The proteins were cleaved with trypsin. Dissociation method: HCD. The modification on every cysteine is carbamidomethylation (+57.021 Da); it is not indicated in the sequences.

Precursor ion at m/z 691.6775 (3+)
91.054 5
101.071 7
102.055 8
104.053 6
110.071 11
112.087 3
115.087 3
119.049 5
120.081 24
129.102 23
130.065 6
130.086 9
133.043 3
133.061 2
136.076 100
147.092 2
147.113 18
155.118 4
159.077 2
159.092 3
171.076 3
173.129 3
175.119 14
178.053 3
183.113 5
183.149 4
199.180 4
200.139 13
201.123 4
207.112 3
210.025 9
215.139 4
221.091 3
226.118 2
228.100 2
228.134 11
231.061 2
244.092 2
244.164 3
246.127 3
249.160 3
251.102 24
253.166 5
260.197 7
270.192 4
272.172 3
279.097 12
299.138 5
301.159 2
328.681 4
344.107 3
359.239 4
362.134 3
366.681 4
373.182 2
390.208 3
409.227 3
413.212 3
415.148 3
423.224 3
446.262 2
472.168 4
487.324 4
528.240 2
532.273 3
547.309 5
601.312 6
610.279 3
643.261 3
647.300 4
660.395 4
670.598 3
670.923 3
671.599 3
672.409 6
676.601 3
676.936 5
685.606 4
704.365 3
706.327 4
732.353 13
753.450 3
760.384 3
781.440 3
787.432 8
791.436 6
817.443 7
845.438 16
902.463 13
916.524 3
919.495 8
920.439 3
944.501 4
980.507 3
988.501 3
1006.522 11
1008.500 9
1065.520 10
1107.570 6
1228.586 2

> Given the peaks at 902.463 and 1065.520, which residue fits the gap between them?
A residue mass of 163.063, that of tyrosine (Y), matches the observed gap of 163.057.

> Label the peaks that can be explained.
147.113 is y1, 260.197 is y2, 487.324 is y4, 244.164 is y4++, 672.409 is y6, 787.432 is y7, 902.463 is y8, 1065.520 is y9, 1228.586 is y10, 270.192 is b2, 601.312 is b5, 301.159 is b5++, 732.353 is b6, 366.681 is b6++, 845.438 is b7, 423.224 is b7++, 1008.500 is b8, 129.102 is y1-H2O, 130.086 is y1-NH3, 253.166 is b2-NH3, 175.119 is b3-H2O++, 781.440 is b7-CH4SO, 944.501 is b8-CH4SO, 1107.570 is b9-CH4SO, 817.443 is a7, 980.507 is a8, 200.139 is int(NI-CO), 228.134 is int(NI), 231.061 is int(DD), 251.102 is int(YD-CO), 279.097 is int(YD), 413.212 is int(GQNI), 101.071 is immonium Q, 104.053 is immonium M, 112.087 is immonium R-NH3, 136.076 is immonium Y

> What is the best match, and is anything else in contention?
LRPM[Oxidation]SMLYYDDGQNIIK
Conf.: 98%
Other possibilities: n/a

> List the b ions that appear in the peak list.
b2, b5, b6, b7 and b8.

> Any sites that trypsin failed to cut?
None present.

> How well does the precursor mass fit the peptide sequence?
The expected m/z is 691.6763, making the error +1.7 ppm.